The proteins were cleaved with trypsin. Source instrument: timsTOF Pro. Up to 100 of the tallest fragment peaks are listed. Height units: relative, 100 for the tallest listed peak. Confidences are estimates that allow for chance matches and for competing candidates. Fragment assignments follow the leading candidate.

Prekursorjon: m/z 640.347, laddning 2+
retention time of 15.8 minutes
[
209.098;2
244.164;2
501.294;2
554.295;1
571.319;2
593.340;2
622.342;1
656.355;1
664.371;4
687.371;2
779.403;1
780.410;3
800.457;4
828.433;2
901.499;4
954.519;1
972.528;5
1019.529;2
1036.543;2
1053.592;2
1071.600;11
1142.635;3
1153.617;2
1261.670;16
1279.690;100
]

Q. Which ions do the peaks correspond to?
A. y2 (244.164), y5 (501.294), b6 (593.340), b7 (664.371), y7 (687.371), b8 (779.403), y8 (800.457), y9 (901.499), y10-H2O (954.519), y10 (972.528), b11 (1036.543), y11-H2O (1053.592), y11 (1071.600), y12 (1142.635), parent (1279.690)

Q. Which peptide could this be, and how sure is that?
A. HAVATLADVGTPK (prob. 99%)

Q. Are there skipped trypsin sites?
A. None were missed.

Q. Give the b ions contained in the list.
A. b6, b7, b8 and b11.